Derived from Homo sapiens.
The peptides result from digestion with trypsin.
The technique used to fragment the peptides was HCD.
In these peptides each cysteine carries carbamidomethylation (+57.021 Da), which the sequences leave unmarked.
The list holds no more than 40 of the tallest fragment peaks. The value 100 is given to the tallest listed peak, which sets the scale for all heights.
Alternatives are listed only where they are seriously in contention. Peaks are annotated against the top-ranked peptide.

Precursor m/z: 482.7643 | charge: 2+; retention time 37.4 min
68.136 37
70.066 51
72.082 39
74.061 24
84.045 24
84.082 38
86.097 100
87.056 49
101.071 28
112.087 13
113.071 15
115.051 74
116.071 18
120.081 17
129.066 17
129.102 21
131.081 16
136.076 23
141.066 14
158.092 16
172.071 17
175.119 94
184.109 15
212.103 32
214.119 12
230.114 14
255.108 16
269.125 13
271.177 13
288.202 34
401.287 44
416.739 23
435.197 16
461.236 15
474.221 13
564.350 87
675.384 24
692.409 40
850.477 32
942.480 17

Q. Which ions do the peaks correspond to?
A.
y1 +R	175.119
y2 +L	288.202
y3 +L	401.287
y4 +Y	564.350
y5 +Q	692.409
y7 +GT	850.477
b1 +[Carbamyl]-A	115.051
b2 +G	172.071
y1-NH3	158.092
y2-NH3	271.177
y5-NH3	675.384
y7-H2O^2+	416.739
b3-H2O	255.108
a1	87.056
int. TQ-H2O	212.103
int. TQ	230.114
T immonium	74.061
Q-NH3 immonium	84.045
L/I immonium	86.097
Q immonium	101.071
R-NH3 immonium	112.087
Y immonium	136.076

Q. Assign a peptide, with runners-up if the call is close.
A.
1. [Carbamyl]-AGTQYLLR (99%)

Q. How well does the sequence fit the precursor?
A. From the calculated m/z, 482.7642, an error of +0.3 ppm follows.

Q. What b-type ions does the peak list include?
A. b1 and b2.

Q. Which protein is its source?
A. Serpin B9 (SERPINB9, P50453), residues 80 to 87.

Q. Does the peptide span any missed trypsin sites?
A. The peptide contains none.